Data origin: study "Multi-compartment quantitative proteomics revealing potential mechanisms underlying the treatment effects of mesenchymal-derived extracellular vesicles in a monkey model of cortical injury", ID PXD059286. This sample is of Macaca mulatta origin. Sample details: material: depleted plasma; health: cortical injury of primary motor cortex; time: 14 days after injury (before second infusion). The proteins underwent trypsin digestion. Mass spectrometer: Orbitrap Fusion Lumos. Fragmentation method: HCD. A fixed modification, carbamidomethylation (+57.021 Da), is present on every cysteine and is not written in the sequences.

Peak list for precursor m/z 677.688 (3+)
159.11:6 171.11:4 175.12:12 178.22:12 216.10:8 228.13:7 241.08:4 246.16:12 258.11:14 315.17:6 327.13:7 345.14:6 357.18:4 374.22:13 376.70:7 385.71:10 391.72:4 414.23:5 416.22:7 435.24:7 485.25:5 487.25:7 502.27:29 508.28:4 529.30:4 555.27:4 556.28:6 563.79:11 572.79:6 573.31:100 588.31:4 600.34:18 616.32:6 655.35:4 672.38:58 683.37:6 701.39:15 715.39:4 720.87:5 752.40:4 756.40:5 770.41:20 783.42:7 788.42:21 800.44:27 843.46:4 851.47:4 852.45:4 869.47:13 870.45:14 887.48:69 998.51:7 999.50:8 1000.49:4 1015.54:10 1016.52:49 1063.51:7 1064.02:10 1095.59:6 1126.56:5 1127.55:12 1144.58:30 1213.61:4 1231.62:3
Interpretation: TAKDALTSVQESQVAQQAR
Probability correct: 99%
Mods: none
Share of listed intensity explained: 85%
Cleavages seen: 15 of 18
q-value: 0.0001
Annotation: 175.12 is y1; 216.10 is internal-SQ; 246.16 is y2; 258.11 is internal-QE; 315.17 is internal-AKD; 327.13 is internal-QES-H2O; 345.14 is internal-QES; 357.18 is y3-NH3; 374.22 is y3; 385.71 is b8-H2O^2; 416.22 is b4; 435.24 is b9-H2O^2; 485.25 is y4-NH3; 487.25 is b5; 502.27 is y4; 508.28 is b10^2; 556.28 is y5-NH3; 563.79 is b11-H2O^2; 572.79 is b11^2; 573.31 is y5; 600.34 is b6; 655.35 is y6-NH3; 672.38 is y6; 683.37 is b7-H2O; 701.39 is b7; 720.87 is b14-H2O^2; 770.41 is b8-H2O; 783.42 is y7-NH3; 788.42 is b8; 800.44 is y7; 869.47 is b9-H2O; 870.45 is b9-NH3; 887.48 is b9; 998.51 is b10-NH3; 999.50 is y9-NH3; 1015.54 is b10; 1016.52 is y9; 1127.55 is b11-NH3; 1144.58 is b11; 1213.61 is b12-H2O; 1231.62 is b12
Likely co-fragmented peptide: AVGDKLPECEAVCGKPKNPADAVQR, 4+, precursor 678.09. Ions: 171.11 is b2; 228.13 is b3; 588.31 is y5; 756.40 is y7; 1095.59 is y10